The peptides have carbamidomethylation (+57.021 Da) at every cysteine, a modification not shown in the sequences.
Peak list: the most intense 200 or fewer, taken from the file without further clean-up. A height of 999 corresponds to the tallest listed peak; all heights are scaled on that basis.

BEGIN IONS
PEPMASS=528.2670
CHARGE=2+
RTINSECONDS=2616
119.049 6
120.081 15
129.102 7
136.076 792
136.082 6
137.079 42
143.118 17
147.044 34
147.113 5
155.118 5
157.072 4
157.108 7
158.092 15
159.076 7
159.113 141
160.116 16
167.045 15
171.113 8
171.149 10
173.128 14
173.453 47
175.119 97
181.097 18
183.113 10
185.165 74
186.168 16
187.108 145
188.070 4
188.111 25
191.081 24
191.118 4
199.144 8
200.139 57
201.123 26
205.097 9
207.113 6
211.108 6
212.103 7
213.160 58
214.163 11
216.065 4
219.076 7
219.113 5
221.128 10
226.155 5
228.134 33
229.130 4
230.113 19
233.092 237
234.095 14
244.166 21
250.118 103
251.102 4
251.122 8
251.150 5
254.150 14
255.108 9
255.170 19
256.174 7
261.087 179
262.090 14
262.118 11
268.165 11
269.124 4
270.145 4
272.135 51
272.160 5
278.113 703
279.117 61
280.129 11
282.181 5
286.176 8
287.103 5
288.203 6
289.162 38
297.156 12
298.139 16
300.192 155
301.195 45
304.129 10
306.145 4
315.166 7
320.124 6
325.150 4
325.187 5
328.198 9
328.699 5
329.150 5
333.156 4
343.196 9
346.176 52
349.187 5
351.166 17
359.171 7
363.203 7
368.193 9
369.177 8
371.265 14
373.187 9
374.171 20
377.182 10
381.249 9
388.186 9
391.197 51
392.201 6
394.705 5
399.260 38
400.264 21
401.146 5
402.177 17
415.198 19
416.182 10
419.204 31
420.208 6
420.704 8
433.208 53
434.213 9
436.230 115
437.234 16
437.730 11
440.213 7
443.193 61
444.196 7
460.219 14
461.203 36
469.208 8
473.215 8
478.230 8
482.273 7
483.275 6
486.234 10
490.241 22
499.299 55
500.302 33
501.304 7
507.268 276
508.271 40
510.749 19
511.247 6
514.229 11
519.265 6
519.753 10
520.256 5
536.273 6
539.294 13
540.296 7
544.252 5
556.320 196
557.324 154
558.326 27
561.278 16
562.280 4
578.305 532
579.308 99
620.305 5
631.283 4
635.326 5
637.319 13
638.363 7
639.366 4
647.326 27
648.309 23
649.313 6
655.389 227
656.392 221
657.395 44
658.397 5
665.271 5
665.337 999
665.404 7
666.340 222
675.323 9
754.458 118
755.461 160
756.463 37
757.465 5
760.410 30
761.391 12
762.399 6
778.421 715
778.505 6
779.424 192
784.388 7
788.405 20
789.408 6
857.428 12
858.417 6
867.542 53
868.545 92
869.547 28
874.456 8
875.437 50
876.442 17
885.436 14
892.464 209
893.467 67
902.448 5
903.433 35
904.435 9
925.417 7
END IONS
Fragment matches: 175.119 is y1, 289.162 is y2, 436.230 is y3, 507.268 is y4, 578.305 is y5, 665.337 is y6, 778.421 is y7, 892.464 is y8, 278.113 is b2, 391.197 is b3, 478.230 is b4, 620.305 is b6, 157.108 is y1-H2O, 158.092 is y1-NH3, 272.135 is y2-NH3, 419.204 is y3-NH3, 490.241 is y4-NH3, 561.278 is y5-NH3, 647.326 is y6-H2O, 648.309 is y6-NH3, 760.410 is y7-H2O, 761.391 is y7-NH3, 874.456 is y8-H2O, 875.437 is y8-NH3, 437.730 is y8-H2O^2, 261.087 is b2-NH3, 373.187 is b3-H2O, 374.171 is b3-NH3, 460.219 is b4-H2O, 461.203 is b4-NH3, 250.118 is a2, 363.203 is a3, 519.265 is precursor-H2O^2, 519.753 is precursor-NH3^2, 159.076 is SA internal, 173.128 is LS-CO internal, 183.113 is LS-H2O internal, 191.118 is AF-CO internal, 200.139 is NL-CO internal, 201.123 is LS internal, 212.103 is SAA-H2O internal, 219.113 is AF internal, 228.134 is NL internal, 230.113 is SAA internal, 254.150 is LSA-H2O internal, 262.118 is FN internal, 272.160 is LSA internal, 297.156 is NLS-H2O internal, 315.166 is NLS internal, 333.156 is AFN internal, 343.196 is LSAA internal, 377.182 is SAAF internal, 120.081 is Imm-F, 136.076 is Imm-Y, 137.079 is Imm-Y M+1, 251.122 is a2 M+1, 262.090 is b2-NH3 M+1, 279.117 is b2 M+1, 392.201 is b3 M+1, 420.208 is y3-NH3 M+1, 437.234 is y3 M+1, 508.271 is y4 M+1, 520.256 is precursor-NH3^2 M+1, 562.280 is y5-NH3 M+1, 579.308 is y5 M+1, 649.313 is y6-NH3 M+1, 666.340 is y6 M+1, 762.399 is y7-NH3 M+1, 779.424 is y7 M+1, 876.442 is y8-NH3 M+1, 893.467 is y8 M+1
Candidates, best first:
  YNLSAAFNR 0.99
Precursor mass error: -0.1 ppm; Intensity explained: 64%; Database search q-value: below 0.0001; Taxon: Sulfurospirillum multivorans
Looks chimeric with: SVIVVGPNLR, 2+, precursor 527.32. Ions: 187.108 is b2, 288.203 is y2, 300.192 is b3, 399.260 is b4, 499.299 is y4, 556.320 is y5, 655.389 is y6, 754.458 is y7, 867.542 is y8

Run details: Organisms in this study: Sulfurospirillum multivorans and Sulfurospirillum cavolei NBRC 109482. Conditions of this sample: material: cells; extract: crude extract, short SDS gel cleanup. Proteins were digested with trypsin. Spectra were acquired by HCD fragmentation; the instrument was Orbitrap Fusion.